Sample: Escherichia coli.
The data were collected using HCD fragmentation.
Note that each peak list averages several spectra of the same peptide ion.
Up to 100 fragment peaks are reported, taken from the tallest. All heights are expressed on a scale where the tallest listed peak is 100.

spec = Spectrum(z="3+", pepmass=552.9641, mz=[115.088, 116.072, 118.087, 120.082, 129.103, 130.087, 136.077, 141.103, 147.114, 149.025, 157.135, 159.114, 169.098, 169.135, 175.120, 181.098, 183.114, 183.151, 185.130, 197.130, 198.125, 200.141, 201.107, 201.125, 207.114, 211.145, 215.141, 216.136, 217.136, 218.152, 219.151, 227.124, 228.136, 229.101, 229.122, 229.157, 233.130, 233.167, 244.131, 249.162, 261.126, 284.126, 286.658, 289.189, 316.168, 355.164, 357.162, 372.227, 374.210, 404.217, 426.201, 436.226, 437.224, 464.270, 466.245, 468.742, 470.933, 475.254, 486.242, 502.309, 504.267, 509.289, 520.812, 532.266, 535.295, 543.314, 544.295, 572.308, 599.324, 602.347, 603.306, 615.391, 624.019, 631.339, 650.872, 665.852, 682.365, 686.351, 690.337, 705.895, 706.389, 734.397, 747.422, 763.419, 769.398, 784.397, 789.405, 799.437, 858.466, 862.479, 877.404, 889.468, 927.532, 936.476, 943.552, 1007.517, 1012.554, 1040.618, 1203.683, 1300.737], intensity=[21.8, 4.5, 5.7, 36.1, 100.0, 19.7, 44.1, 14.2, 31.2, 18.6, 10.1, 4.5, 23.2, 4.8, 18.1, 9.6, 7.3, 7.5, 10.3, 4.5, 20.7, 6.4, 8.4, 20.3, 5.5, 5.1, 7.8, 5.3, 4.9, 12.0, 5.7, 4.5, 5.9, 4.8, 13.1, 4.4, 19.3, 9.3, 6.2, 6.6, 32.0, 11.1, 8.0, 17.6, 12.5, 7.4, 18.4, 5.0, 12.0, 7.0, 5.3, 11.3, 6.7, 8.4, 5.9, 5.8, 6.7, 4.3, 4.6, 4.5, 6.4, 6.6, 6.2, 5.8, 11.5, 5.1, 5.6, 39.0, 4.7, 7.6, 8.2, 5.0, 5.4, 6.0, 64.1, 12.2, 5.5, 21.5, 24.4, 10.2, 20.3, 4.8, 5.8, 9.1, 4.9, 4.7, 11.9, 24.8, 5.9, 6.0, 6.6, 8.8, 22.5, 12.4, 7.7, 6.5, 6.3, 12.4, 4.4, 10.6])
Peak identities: {"y1-H2O": 129.103, "y1-NH3": 130.087, "Imm-Y": 136.077, "y1": 147.114, "y2-H2O": 200.141, "a2": 201.107, "y2-NH3": 201.125, "y2": 218.152, "b2": 229.101, "internal PAD": 284.126, "y6^2": 286.658, "y3": 289.189, "internal PADA": 355.164, "b3": 357.162, "internal PYI": 374.210, "y4": 404.217, "internal PADAA": 426.201, "y9^2": 464.270, "y5": 475.254, "internal PQPY": 486.242, "internal PYIK": 502.309, "y14^3": 509.289, "y10^2": 520.812, "y6": 572.308, "internal PQPYI": 599.324, "y11^2": 602.347, "internal PYIKL": 615.391, "y12^2": 650.872, "y7": 686.351, "y13-H2O^2": 705.895, "y13-NH3^2": 706.389, "y8": 799.437, "b7": 858.466, "y9": 927.532, "y10": 1040.618, "y11": 1203.683, "y12": 1300.737}
Matches: {"MPQPYIKLNPADAAK": "99%"}
PTMs: none
Molecular formula: C75H121N19O21S
Explained intensity: 51%
Cleavages seen: 14 of 14
Protein match: NADH-quinone oxidoreductase subunit G (nuoG, P33602)
Protein's organism: Escherichia coli